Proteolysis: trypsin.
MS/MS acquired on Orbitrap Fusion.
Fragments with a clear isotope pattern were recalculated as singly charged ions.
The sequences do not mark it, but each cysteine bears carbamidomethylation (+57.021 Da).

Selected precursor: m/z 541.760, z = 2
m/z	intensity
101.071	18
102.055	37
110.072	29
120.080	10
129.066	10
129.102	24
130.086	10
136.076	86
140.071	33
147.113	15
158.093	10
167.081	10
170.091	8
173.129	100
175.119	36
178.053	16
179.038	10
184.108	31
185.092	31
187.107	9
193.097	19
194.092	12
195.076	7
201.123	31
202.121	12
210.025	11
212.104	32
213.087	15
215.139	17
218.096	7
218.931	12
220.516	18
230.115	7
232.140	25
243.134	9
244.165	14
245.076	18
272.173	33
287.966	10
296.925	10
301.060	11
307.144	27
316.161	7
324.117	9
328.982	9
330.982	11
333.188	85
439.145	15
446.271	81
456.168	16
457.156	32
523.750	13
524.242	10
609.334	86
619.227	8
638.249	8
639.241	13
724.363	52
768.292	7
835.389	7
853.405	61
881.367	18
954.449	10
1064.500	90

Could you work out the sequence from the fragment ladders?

A neutral mass of 1081.505 Da follows from the precursor at m/z 541.760 with charge 2+.

From the C-terminus, the y series, with water plus one proton (19.018) as its origin:
y1 175.119: +156.101 = R
y2 232.140: +57.021 = G
y3 333.188: +101.048 = T
y4 446.271: +113.083 = L/I
y5 609.334: +163.063 = Y
y6 724.363: +115.029 = D
y7 853.405: +129.042 = E
y8 954.449: +101.044 = T
The gap from the last y ion to the whole peptide (MH+) is 128.06, which corresponds to Q

Match = QTEDYITGR, mass (calc.) = 1081.504 Da. The ladders do not distinguish L from I.

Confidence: high, 99%
Fragment ions: y1 175.119; y2 232.140; y3 333.188; y4 446.271; y5 609.334; y6 724.363; y7 853.405; y8 954.449; b2 230.115; y1-NH3 158.093; y3-NH3 316.161; y7-H2O 835.389; b2-H2O 212.104; b2-NH3 213.087; b4-H2O 456.168; b4-NH3 457.156; b5-H2O 619.227; a1 101.071; a2 202.121; int(IT) 215.139; int(ED) 245.076; E immonium 102.055; Y immonium 136.076